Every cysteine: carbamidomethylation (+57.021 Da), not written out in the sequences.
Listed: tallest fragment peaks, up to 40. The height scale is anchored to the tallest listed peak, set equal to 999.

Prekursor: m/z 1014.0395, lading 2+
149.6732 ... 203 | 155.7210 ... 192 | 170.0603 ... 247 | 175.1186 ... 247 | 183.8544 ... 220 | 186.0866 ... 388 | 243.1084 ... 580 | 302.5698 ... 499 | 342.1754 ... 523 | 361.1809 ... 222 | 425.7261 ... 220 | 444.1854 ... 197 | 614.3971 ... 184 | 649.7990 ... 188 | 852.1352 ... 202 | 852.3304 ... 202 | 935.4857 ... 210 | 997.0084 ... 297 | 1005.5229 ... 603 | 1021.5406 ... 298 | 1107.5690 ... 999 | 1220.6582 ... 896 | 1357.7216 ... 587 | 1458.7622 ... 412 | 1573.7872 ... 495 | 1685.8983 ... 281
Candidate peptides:
1. NAGVLNTHLTANTFLVGER - 0.99
Explained intensity: 65% | Cleavages seen: 11 of 18 | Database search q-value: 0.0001 | Source protein: Elongation factor 1-gamma (ASPBRDRAFT_132450, A0A1L9UBW1) | Location: 141-159 | Taxon: Aspergillus brasiliensis
Annotated peaks:
175.1186,y1
186.0866,b2
243.1084,b3
342.1754,b4
361.1809,y3
935.4857,y8
1005.5229,p-NH3++
1021.5406,b10
1107.5690,y10
1220.6582,y11
1357.7216,y12
1458.7622,y13
1685.8983,y15

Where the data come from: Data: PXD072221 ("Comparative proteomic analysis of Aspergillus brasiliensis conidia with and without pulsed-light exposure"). The sample was taken from Aspergillus brasiliensis CBS 101740. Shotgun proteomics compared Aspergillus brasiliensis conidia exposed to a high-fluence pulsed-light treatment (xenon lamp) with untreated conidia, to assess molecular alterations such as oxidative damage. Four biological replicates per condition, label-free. Proteins were subjected to digestion with trypsin. Acquisition was done on Q Exactive HF.